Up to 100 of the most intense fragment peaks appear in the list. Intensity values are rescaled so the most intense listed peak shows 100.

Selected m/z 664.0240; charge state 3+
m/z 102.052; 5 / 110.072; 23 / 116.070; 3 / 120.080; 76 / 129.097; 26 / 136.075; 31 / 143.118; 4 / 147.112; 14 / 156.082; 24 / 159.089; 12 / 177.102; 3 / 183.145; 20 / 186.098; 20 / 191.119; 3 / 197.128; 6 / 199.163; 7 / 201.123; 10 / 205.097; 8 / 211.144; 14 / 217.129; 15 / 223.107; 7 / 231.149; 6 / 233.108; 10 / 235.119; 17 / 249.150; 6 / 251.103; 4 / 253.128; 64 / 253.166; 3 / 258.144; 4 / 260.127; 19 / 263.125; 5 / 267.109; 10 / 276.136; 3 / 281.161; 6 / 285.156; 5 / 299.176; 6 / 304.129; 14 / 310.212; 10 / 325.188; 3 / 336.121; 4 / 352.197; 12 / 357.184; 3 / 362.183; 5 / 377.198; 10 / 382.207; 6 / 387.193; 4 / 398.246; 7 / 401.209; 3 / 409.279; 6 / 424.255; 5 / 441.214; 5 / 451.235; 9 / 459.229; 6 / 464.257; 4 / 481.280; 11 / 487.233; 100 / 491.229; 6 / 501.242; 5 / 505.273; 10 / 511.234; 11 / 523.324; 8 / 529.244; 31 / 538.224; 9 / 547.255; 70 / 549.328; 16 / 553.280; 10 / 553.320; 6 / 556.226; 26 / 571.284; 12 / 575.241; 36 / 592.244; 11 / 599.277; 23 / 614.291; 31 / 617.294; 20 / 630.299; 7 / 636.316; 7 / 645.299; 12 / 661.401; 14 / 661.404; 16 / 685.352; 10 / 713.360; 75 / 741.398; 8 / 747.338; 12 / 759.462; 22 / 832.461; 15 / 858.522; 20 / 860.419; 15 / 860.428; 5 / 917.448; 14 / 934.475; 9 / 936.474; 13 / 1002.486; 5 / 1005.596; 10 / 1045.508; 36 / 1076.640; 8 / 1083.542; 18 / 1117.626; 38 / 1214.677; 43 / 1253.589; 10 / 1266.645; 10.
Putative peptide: HEIAYVFGQIGNPIVVPH
Certainty: firm
Calculated mass: 1989.0472 Da | Mass error: +1.5 ppm | Intensity explained: 33% | Backbone bonds with an ion: 11 of 17 | Neutral mass: 1989.050 Da | Specificity: one end was not made by the enzyme
Annotation:
253.128  y2
352.197  y3
661.404  y6
832.461  y8
267.109  b2
451.235  b4
614.291  b5
713.360  b6
357.184  b6++
860.428  b7
917.448  b8
459.229  b8++
1045.508  b9
235.119  y2-H2O
362.183  b3-H2O
571.284  b10-NH3++
285.156  internal-IGN
310.212  internal-PIV
325.188  internal-NPI
382.207  internal-IGNP
409.279  internal-PIVV
424.255  internal-NPIV
110.072  immonium H
120.080  immonium F
136.075  immonium Y

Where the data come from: The protease used was trypsin.